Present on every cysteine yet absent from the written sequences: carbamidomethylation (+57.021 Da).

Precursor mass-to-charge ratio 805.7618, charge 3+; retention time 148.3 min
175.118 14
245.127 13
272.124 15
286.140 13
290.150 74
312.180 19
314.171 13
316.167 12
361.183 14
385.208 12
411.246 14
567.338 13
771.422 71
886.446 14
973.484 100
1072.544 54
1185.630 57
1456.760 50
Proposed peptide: AAFAAELATLGDVLVSDGFGVVHR
Estimated probability: 0.99
Mods: none | Elemental formula: C109H171N29O33 | Explained intensity: 96% | Backbone bonds with an ion: 12 of 23
Peaks accounted for:
mz,ion
175.118,y1
272.124,int(AAE)
286.140,int(LGD)
290.150,b3
312.180,y2
314.171,int(AEL)
361.183,b4
385.208,int(AAEL)
411.246,y3
567.338,y5
771.422,y7
886.446,y8
973.484,y9
1072.544,y10
1185.630,y11
1456.760,y14

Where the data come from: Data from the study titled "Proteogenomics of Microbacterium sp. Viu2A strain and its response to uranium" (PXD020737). Material from Microbacterium sp. was analysed. Experimental condition: strain: Viu2A. The digesting enzyme was trypsin. Instrument = Q Exactive HF.